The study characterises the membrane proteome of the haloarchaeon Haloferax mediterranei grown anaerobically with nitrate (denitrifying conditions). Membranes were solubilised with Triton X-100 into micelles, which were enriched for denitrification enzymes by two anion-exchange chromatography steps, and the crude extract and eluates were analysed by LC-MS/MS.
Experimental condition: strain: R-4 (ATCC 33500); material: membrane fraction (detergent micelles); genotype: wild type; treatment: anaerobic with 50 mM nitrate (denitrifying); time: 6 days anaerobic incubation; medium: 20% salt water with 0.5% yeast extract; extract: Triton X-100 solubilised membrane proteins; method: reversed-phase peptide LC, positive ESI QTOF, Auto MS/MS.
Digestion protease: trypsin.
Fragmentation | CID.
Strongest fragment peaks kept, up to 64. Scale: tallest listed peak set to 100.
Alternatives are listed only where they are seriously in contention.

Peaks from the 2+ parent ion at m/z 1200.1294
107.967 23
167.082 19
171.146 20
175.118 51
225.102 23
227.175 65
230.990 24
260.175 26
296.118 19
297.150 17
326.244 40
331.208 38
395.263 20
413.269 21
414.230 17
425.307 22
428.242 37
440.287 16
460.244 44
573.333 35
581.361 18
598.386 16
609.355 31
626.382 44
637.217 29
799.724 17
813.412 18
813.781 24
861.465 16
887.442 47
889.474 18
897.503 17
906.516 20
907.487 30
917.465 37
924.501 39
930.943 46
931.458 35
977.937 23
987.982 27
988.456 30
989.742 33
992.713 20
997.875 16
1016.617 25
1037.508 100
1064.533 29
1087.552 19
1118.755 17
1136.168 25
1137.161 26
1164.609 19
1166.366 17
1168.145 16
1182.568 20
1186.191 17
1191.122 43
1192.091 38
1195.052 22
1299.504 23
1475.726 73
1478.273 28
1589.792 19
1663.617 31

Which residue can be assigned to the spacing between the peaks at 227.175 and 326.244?
The separation is 99.069, consistent with valine (V) at residue mass 99.068.

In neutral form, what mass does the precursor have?
Subtract 1.00728 from the m/z and multiply the result by 2: 2398.244 Da.

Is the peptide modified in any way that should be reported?
The answer is no.

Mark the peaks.
175.118 -> y1 +R | 331.208 -> y3 +GV | 460.244 -> y4 +E | 573.333 -> y5 +L | 917.465 -> y9 | 1064.533 -> y10 +F | 1475.726 -> y15 | 1589.792 -> y16 +N | 887.442 -> y18^2+ +PS | 930.943 -> y19^2+ +S | 987.982 -> y20^2+ +N | 1037.508 -> y21^2+ +V | 227.175 -> b2 +LL | 326.244 -> b3 +V | 425.307 -> b4 +V | 626.382 -> b6 +NS | 924.501 -> b9 +PSN | 813.412 -> y8-NH3 | 609.355 -> b6-NH3 | 906.516 -> b9-H2O | 907.487 -> b9-NH3 | 598.386 -> a6 | 1191.122 -> p-H2O^2+

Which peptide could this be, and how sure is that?
1) LLVVNSPSNPTGGVFSDAALEGVR, 99%